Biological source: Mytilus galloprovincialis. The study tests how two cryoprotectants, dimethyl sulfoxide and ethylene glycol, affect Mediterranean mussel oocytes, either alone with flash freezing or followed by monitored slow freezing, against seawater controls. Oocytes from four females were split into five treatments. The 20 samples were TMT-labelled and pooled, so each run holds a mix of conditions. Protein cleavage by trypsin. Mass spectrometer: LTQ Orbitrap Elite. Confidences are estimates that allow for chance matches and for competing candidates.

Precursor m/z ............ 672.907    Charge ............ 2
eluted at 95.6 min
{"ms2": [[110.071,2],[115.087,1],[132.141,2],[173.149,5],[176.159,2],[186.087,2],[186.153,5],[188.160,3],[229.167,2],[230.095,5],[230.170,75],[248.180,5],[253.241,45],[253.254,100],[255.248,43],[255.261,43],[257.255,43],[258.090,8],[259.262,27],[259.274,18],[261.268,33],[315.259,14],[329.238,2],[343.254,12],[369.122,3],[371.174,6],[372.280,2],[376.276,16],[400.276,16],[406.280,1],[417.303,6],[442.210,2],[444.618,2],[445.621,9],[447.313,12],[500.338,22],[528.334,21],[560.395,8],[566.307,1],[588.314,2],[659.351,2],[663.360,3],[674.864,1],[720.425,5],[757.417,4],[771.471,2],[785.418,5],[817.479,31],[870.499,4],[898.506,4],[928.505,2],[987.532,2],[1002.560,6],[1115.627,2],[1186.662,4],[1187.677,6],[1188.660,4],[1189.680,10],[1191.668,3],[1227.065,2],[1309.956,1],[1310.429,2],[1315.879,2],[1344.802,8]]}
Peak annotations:
- y1, 376.276
- y2, 447.313
- y3, 560.395
- y4, 720.425
- y5, 817.479
- y7, 1002.560
- b1, 343.254
- b2, 400.276
- b3, 528.334
- b5, 785.418
- b6, 898.506
- y6-NH3, 928.505
- a1, 315.259
- a2, 372.280
- a3, 500.338
- p, 1344.802
- internal-PC[Carbamidomethyl]L, 371.174
- internal-PC[Carbamidomethyl]LA, 442.210
- whole tag, 230.170
Proposed peptides: {"[TMT6plex]-LGQPC[Carbamidomethyl]LAK[TMT6plex]": "99%"}
Modified residues: a TMT 6/10/11-plex tag on the N-terminus, carbamidomethylation on C5 and a TMT 6/10/11-plex tag on K8; Elemental formula: C54[13C]8H107N13[15N]2O15S; Explained intensity: 36%; Cleavages seen: 7 of 7; Species: Mytilus galloprovincialis; Precursor neutral mass: 1343.799 Da; Order not fixed by the main ion series: none